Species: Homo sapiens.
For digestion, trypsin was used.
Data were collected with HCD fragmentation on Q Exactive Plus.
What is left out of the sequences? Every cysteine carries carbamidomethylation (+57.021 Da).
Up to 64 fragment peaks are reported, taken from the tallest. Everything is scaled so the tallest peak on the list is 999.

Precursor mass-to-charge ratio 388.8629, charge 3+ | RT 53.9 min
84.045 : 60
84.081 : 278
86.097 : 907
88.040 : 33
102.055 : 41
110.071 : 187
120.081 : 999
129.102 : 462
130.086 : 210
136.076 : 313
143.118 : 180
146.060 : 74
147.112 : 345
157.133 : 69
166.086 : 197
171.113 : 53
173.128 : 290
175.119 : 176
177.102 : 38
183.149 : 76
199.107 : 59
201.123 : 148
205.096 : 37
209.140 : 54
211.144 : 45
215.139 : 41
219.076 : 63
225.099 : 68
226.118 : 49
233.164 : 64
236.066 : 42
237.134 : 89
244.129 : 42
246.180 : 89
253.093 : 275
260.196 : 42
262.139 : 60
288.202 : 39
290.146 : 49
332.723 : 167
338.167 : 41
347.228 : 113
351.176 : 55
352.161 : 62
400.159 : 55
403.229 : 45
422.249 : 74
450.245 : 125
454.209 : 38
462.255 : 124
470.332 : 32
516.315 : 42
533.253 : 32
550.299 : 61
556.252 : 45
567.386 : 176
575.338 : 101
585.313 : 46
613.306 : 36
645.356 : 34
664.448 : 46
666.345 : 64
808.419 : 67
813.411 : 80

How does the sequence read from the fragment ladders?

The precursor is at m/z 388.8629, its charge is 3+, and its neutral mass is 1163.567 Da.

Starting from water plus a proton (19.018), the y series reads from the C-terminus:
y1 147.112: +128.094 = K
y2 246.180: +99.068 = V
y3 347.228: +101.048 = T
y4 462.255: +115.027 = perhaps D
y6 666.345: +204.090 = possibly F + G
y7 813.411: +147.066 = F
What remains between the final y ion and the whole peptide (MH+)? 351.16 = an unread stretch

In the b series, reading runs from the N-terminus and begins at a proton (1.007):
b? 352.161: +351.154 = an unread stretch
b? 556.252: +204.091 = possibly F + G

Given the precursor mass, the b ion at 556.252 and the y ion at 666.345 break bonds that are 57.02 apart: G
Given the precursor mass, the b ion at 556.252 and the y ion at 462.255 break bonds that are 147.07 apart: F

Partial sequence: <351.154>FGF<115.027>TVK.

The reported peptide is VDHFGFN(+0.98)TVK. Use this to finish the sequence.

- VDH: calculated 351.154, observed 351.154
- N(+0.98): calculated 115.027, observed 115.027
Peptide mass: 1163.561 Da (calculated).

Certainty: firm
Peak assignments:
147.112	y1
246.180	y2
347.228	y3
462.255	y4
666.345	y6
813.411	y7
533.253	y9++
352.161	b3
556.252	b5
129.102	y1-H2O
130.086	y1-NH3
400.159	DHF internal
84.081	immonium K-NH3
88.040	immonium D
110.071	immonium H
120.081	immonium F